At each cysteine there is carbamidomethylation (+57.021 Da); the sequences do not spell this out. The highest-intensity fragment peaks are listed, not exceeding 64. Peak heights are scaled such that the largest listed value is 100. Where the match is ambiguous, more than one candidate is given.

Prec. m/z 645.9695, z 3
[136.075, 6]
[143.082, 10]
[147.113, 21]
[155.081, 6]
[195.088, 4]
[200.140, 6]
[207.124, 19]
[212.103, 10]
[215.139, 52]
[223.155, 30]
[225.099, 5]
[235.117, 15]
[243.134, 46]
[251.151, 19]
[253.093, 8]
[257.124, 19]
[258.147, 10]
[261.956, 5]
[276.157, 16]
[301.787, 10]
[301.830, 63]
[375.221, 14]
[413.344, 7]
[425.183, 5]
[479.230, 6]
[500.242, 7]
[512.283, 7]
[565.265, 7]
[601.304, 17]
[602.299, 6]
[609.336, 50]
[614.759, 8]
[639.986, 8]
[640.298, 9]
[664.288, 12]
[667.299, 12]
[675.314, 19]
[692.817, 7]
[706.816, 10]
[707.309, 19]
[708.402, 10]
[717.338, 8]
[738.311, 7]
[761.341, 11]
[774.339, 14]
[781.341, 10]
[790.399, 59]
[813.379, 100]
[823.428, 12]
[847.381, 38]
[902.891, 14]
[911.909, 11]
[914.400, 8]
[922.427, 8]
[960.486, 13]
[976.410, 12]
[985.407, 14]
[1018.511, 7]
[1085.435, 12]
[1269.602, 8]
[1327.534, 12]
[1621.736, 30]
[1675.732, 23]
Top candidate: LEATHDGHDHDVPHVEK, almost certain, 99%
Molecular formula: C82H122N26O29
Error: -0.2 ppm
Bond coverage: 13 of 16
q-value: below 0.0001
Taxon: Sordaria macrospora
Peaks accounted for: 215.139 = a2 | 609.336 = y5 | 243.134 = b2 | 847.381 = y15^2+ | 1675.732 = y15-H2O | 147.113 = y1 | 207.124 = int. PH-CO | 276.157 = y2 | 235.117 = int. PH | 902.891 = y16-H2O^2+ | 375.221 = y3 | 960.486 = y8 | 976.410 = b9 | 823.428 = y7 | 664.288 = b12^2+ | 667.299 = b6 | 911.909 = y16^2+ | 761.341 = y13^2+ | 708.402 = y6 | 781.341 = b14^2+ | 258.147 = y2-H2O | 640.298 = p-NH3^3+ | 614.759 = b11^2+ | 1269.602 = y11 | 253.093 = int. HD | 512.283 = y4 | 692.817 = y12^2+ | 225.099 = int. HD-CO | 195.088 = int. GH

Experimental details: The biological material was derived from Sordaria macrospora. Recorded for this sample: strain: R19027 (wild type); genotype: wild type; genome: PRJNA391581; material: mycelium; time: 7 days; medium: BMM liquid medium; method: trypsin digestion, pH 8. Digestion protease: trypsin.